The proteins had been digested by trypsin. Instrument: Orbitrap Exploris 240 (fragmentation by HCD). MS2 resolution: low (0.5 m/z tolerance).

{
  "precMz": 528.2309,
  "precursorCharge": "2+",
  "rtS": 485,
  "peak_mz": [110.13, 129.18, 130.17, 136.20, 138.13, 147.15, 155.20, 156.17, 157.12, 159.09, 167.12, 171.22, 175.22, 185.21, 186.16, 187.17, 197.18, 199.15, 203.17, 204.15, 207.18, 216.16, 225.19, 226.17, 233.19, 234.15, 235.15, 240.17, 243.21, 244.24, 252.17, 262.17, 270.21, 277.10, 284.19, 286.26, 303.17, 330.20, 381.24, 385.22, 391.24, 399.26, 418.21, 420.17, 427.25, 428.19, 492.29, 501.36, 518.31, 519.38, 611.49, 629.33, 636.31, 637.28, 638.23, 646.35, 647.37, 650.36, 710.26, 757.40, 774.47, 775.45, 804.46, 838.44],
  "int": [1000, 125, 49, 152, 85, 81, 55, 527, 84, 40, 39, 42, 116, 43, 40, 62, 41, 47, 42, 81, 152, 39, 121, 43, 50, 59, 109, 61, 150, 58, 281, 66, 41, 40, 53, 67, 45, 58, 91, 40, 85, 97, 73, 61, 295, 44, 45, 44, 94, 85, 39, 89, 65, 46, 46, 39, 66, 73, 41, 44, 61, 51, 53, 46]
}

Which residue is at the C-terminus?
Histidine, symbol H.

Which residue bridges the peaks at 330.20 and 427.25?
Gap: 97.05 | Match: proline (P) | Residue mass: 97.05

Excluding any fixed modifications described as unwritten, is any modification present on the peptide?
No reportable modification.

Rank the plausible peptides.
HNFETPSSH
Posterior probability: 0.99
Also possible: nothing close

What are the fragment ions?
* 138.13 = y1-H2O
* 156.17 = y1
* 225.19 = y2-H2O
* 234.15 = b2-H2O
* 235.15 = b2-NH3
* 243.21 = y2
* 252.17 = b2
* 330.20 = y3
* 381.24 = b3-H2O
* 399.26 = b3
* 427.25 = y4
* 428.19 = y4 M+1
* 629.33 = b5
* 804.46 = y7